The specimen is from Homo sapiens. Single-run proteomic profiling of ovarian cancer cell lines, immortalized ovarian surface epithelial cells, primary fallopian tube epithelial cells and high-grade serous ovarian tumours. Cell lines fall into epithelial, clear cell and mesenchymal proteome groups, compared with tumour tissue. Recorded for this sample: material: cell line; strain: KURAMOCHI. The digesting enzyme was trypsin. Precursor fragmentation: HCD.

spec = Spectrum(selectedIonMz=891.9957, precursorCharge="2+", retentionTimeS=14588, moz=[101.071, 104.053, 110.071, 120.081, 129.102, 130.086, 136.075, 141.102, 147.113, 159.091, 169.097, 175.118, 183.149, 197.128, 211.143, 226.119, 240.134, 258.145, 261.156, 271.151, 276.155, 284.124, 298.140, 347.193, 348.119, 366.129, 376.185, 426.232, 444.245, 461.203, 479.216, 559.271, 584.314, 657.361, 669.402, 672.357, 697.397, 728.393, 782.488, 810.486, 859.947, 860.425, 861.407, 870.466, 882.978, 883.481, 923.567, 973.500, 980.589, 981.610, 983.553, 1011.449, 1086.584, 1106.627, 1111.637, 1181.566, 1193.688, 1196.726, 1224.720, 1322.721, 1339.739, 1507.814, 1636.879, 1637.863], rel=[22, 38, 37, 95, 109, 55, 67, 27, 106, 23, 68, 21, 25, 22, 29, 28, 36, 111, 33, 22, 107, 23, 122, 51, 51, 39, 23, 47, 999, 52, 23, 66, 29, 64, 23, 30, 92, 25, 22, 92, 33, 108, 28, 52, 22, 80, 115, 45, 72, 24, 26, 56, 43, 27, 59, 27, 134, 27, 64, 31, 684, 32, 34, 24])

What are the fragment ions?
444.25 is y(4); 1339.74 is b(12); 298.14 is int. PAE; 923.57 is b(8); 258.15 is y(2)-H2O; 129.10 is y(1)-H2O; 860.43 is y(8); 276.16 is y(2); 147.11 is y(1); 810.49 is b(7); 697.40 is b(6); 883.48 is p-NH3 2+; 980.59 is b(9); 169.10 is int. PA; 559.27 is y(5); 1224.72 is b(11); 1111.64 is b(10); 130.09 is y(1)-NH3; 347.19 is y(3); 426.23 is y(4)-H2O; 973.50 is y(9); 1086.58 is y(10); 104.05 is imm. M; 1636.88 is b(15); 1322.72 is b(12)-NH3; 672.36 is y(6); 584.31 is b(5); 141.10 is int. PA-CO; 669.40 is a(6); 284.12 is int. DPA; 882.98 is p-H2O 2+; 271.15 is b(2); 782.49 is a(7)

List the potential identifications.
NRELAILLGMLDPAEK (confidence 99%)

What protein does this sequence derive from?
Peroxiredoxin-6 (PRDX6, P30041), residues 107 to 122.

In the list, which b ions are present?
b2, b5, b6, b7, b8, b9, b10, b11, b12 and b15.